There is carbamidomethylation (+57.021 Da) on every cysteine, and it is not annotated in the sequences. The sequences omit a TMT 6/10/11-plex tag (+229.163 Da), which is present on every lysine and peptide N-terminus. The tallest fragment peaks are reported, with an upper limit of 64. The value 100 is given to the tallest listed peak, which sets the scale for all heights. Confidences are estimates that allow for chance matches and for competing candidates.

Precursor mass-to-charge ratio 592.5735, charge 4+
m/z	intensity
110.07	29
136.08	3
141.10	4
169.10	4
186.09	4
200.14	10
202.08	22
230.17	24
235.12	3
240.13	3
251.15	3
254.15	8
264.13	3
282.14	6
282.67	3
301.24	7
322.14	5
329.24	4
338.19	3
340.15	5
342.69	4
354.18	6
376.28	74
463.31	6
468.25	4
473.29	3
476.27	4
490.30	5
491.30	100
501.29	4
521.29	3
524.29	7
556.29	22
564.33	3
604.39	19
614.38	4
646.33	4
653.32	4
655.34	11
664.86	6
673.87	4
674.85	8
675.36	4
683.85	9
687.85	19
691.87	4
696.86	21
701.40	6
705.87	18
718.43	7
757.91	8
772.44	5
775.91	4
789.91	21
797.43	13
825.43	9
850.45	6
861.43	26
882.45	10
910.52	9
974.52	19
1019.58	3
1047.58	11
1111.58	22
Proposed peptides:
- VM(ox)AQADIHPTTPAANIDK, probability 99%
Modifications: oxidation on M2 | Explained intensity: 75% | Backbone bonds with an ion: 12 of 17 | Source protein: TlpA family protein disulfide reductase (EU348_02095, A0A411DI17) | Neutral mass: 2366.265 Da | Cleavage: one end was not made by the enzyme
Ion assignments:
376.28 → y1
491.30 → y2
604.39 → y3
718.43 → y4
329.24 → b1
476.27 → b2
861.43 → b6
974.52 → b7
1111.58 → b8
556.29 → b8(2+)
655.34 → b10(2+)
705.87 → b11(2+)
789.91 → b13(2+)
825.43 → b14(2+)
882.45 → b15(2+)
473.29 → y2-H2O
701.40 → y4-NH3
772.44 → y5-NH3
521.29 → y8-NH3(2+)
797.43 → b6-CH4SO
910.52 → b7-CH4SO
1047.58 → b8-CH4SO
646.33 → b10-H2O(2+)
696.86 → b11-H2O(2+)
301.24 → a1
141.10 → internal PA-CO
169.10 → internal PA
186.09 → internal AN
235.12 → internal HP
240.13 → internal PAA
251.15 → internal IH
354.18 → internal PAAN
468.25 → internal PTTPA
110.07 → imm H
230.17 → cleaved tag

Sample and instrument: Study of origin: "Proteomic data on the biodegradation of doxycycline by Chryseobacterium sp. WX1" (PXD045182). The sample originates from Chryseobacterium sp. P567. Sample details: strain: WX1; material: cells; time: 24 h; medium: doxycycline degradation medium. The proteins had been digested by trypsin. The instrument was Orbitrap Exploris 480, and the fragmentation method was HCD.